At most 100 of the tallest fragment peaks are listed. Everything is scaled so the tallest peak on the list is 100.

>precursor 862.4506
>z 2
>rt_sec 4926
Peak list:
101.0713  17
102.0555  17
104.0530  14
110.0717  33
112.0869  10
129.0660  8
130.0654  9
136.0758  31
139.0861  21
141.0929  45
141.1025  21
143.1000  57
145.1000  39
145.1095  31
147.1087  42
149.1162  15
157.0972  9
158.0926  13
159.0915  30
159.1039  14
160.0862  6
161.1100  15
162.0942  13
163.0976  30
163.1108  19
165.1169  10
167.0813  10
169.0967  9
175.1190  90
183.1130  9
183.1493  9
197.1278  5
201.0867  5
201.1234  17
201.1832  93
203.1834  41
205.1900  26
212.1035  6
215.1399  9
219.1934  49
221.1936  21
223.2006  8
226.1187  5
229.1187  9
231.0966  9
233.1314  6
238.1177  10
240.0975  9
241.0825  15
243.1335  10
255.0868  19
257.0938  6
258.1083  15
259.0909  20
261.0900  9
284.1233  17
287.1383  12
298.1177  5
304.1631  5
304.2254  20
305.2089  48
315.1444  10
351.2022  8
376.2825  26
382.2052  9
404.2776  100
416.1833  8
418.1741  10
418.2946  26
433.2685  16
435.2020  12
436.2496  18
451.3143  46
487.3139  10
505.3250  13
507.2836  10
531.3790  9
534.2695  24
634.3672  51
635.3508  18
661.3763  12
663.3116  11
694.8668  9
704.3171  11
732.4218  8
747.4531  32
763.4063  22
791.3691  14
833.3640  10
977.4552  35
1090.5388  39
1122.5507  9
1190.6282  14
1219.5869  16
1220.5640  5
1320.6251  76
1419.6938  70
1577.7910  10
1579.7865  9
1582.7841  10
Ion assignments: {"y_1": 175.1190, "y_2": 304.1631, "y_3": 435.2020, "y_4": 534.2695, "y_5": 663.3116, "y_6": 791.3691, "y_7": 977.4552, "y_8": 1090.5388, "y_9": 1219.5869, "y_10": 1320.6251, "b_1": 404.2776, "b_2": 505.3250, "b_3": 634.3672, "b_4": 747.4531, "b_7": 1190.6282, "y_1-NH3": 158.0926, "y_2-NH3": 287.1383, "y_3-NH3": 418.1741, "b_2-H2O": 487.3139, "a_1": 376.2825, "immonium Q": 101.0713, "immonium E": 102.0555, "immonium M": 104.0530, "immonium R-NH3": 112.0869, "immonium W": 159.0915}
Likeliest peptide: [iTRAQ8plex]-VTEIWQEVMQ[Deamidated]R
Match confidence: secure, 99%
Chemical formula: C69[13C]7H122N19[15N]O23S | Precursor error: -3.0 ppm | Explained intensity: 33% | Cleavages seen: 10 of 10 | Organism: Homo sapiens | Observed mass: 1722.887 Da

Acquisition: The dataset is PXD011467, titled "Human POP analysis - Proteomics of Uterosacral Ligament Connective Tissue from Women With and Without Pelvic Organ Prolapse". Organism(s): Homo sapiens. Conditions of this sample: material: uterosacral ligament connective tissue. Enzyme: trypsin. Instrument = Q Exactive.